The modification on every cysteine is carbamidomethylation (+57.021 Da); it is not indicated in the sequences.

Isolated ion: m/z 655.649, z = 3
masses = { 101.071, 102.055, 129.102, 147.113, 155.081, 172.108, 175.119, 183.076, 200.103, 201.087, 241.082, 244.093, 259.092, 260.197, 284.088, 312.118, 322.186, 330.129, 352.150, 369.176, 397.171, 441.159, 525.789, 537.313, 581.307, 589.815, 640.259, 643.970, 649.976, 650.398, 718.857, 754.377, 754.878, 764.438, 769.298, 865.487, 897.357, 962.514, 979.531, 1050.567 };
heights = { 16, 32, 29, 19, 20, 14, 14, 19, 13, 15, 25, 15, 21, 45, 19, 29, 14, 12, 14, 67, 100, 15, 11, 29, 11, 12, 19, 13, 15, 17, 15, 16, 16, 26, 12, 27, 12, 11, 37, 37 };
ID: QAEEAEEQANTNLSKFR
Probability: 99%
Modified residues: none; Formula: C81H129N25O32; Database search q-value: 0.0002; Measured neutral mass: 1963.925 Da; Order not shown by the fragments: Q1-A2, S14-K15
Labelled peaks:
101.071 → a1+
102.055 → imm. E
172.108 → a2+
175.119 → y1+
183.076 → b2-NH3+
200.103 → b2+
201.087 → int(AE)
241.082 → int(EE-H2O)
259.092 → int(EE)
312.118 → b3-NH3+
322.186 → y2+
330.129 → int(AEE)
441.159 → b4-NH3+
525.789 → y9++
537.313 → y4+
581.307 → y10-NH3++
589.815 → y10++
640.259 → b6-H2O+
649.976 → precursor-NH3+++
650.398 → y5+
718.857 → y12++
754.377 → y13++
754.878 → y13++ iso1
764.438 → y6+
769.298 → b7-H2O+
865.487 → y7+
897.357 → b8-H2O+
979.531 → y8+
1050.567 → y9+

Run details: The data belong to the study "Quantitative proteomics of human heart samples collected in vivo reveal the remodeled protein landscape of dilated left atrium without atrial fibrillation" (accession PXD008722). The sample derives from Homo sapiens. Sample conditions: material: right atrium biopsy; clinical group: mitral valve regurgitation; fraction: 9. Enzyme: trypsin. Precursors were fragmented using HCD; instrument: Q Exactive.